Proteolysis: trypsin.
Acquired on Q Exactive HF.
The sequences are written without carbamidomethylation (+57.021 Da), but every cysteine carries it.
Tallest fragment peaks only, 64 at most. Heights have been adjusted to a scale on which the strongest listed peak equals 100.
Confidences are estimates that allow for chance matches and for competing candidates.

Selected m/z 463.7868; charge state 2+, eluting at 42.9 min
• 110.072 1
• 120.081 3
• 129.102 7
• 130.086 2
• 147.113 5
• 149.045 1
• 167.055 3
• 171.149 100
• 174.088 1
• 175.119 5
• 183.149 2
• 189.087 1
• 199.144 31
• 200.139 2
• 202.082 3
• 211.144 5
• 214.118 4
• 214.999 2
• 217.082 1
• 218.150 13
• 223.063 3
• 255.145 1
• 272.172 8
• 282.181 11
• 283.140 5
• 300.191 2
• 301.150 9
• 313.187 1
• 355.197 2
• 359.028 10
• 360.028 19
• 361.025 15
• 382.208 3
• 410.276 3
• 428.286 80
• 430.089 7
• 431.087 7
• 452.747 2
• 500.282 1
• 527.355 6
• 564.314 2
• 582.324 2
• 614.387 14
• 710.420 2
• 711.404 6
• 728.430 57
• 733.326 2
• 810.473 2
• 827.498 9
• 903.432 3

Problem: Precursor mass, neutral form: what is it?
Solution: 925.559 Da [(m/z − 1.00728) × 2].

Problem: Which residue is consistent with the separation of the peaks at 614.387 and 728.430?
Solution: For a gap of 114.043, the match is asparagine (N), with residue mass 114.043.

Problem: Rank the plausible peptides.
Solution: VVNSVPLAK [0.99]

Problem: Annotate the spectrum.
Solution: 129.102 is y1-18, 130.086 is y1-17, 147.113 is y1, 171.149 is a2, 174.088 is int NS-28, 183.149 is int PL-28, 199.144 is b2, 200.139 is y2-18, 202.082 is int NS, 211.144 is int PL, 214.118 is int VN, 218.150 is y2, 282.181 is int PLA, 283.140 is int VNS-18, 301.150 is int VNS, 313.187 is b3, 382.208 is b4-18, 410.276 is y4-18, 428.286 is y4, 527.355 is y5, 614.387 is y6, 710.420 is y7-18, 711.404 is y7-17, 728.430 is y7, 810.473 is y8-17, 827.498 is y8

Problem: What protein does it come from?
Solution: Centrosomal protein of 57 kDa (Cep57, Q8CEE0), residues 327 to 335.